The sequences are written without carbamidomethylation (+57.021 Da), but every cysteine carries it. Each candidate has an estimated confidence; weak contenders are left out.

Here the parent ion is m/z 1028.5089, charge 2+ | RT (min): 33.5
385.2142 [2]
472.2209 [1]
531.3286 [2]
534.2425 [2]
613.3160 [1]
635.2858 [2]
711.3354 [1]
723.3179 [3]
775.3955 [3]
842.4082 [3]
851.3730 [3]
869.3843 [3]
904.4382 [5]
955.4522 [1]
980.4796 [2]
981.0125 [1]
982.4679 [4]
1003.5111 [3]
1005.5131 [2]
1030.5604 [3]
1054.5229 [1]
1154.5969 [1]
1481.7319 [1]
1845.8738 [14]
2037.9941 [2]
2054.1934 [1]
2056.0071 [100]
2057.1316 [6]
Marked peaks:
531.3286: y4+
534.2425: b4+
635.2858: b5+
775.3955: y6+
851.3730: b7-H2O+
869.3843: b7+
904.4382: y7+
955.4522: b16++
982.4679: b8+
1003.5111: y8+
1845.8738: y15+
2056.0071: p+
Candidate sequences:
- PIYCTSFLAVEEDKQQK - confident, 99%
Mods: only the fixed ones; Theoretical neutral mass: 2054.9983 Da; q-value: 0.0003; Protein match: Calcium homeostasis endoplasmic reticulum protein (Cherp, Q8CGZ0); Termini: one end was not made by the enzyme

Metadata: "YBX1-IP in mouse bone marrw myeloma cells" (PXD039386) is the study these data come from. Sample origin: Mus musculus. The sample: material: bone marrow myeloma cells; treatment: immunoprecipitation with anti-YBX1 antibody; extract: YBX1 immunoprecipitate, in-gel trypsin digest. The proteins were cleaved with trypsin. The peptide ions were fragmented by CID; the mass spectrometer was Q Exactive HF.